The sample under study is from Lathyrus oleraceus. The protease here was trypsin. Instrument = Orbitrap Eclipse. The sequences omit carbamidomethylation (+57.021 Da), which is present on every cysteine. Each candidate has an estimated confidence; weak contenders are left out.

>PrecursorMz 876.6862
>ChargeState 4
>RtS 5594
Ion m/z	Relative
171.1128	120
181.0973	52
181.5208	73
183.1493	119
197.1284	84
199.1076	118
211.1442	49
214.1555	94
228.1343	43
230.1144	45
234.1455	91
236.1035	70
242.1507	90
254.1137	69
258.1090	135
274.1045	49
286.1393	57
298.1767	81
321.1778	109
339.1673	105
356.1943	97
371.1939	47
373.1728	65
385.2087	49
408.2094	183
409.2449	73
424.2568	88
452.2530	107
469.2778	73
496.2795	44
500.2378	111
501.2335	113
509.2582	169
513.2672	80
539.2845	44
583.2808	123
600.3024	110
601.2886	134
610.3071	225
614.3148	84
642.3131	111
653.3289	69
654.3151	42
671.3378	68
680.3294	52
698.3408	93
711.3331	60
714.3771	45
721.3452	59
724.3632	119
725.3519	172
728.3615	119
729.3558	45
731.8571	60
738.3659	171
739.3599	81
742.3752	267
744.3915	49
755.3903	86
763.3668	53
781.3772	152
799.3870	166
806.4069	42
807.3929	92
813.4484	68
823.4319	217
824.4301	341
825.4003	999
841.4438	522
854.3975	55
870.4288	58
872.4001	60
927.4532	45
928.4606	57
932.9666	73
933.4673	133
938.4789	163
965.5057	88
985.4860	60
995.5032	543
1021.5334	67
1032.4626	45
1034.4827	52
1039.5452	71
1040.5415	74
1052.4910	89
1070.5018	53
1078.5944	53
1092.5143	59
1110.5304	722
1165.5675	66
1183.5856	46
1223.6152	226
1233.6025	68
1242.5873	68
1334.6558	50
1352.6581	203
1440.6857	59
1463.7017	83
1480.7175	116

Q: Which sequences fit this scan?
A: QINISDAVPTPISSDTPSSIQEIDGISQTTSSSK (0.99)

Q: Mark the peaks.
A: 825.40: y8; 1110.53: y11; 995.50: y10; 841.44: b8; 742.38: b7; 1223.62: y12; 610.31: y6; 823.43: b8-18; 1352.66: y13; 408.21: y4; 725.35: b7-17; 738.37: y7; 509.26: y5; 258.11: internal-QE; 601.29: internal-PISSDT; 933.47: y18^2 M+1; 171.11: internal-AV; 183.15: internal-PI-28; 724.36: b7-18; 199.11: internal-PT; 1480.72: y14; 500.24: internal-PISSD; 642.31: internal-PSSIQE; 321.18: y3; 452.25: b4-17; 339.17: b3-17; 356.19: b3; 214.16: a2; 807.39: y8-18; 234.15: y2; 242.15: b2; 197.13: internal-VP; 1463.70: y14-17; 298.18: internal-VPT; 513.27: internal-PSSIQ; 1040.54: b10 M+1; 409.24: internal-PTPI; 932.97: y18^2; 469.28: b4; 1039.55: b10; 653.33: b6-18; 671.34: b6; 813.45: a8; 1021.53: b10-18; 373.17: internal-SDAV; 731.86: y14-18^2; 1092.51: y11-18; 721.35: y7-17; 286.14: internal-DAV; 181.10: internal-PT-18; 1334.66: y13-18; 385.21: internal-PISS; 274.10: internal-SDA; 211.14: internal-PI; 371.19: internal-IQE; 714.38: a7; 230.11: internal-QT; 539.28: b5-17; 496.28: internal-PTPIS; 228.13: internal-IN; 654.32: b6-17

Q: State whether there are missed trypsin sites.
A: No site was missed.

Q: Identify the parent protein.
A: Protein TIC 62, chloroplastic (TIC62, Q8SKU2, Pisum sativum), residues 413 to 446; the same sequence is also encoded elsewhere (other genes: 2).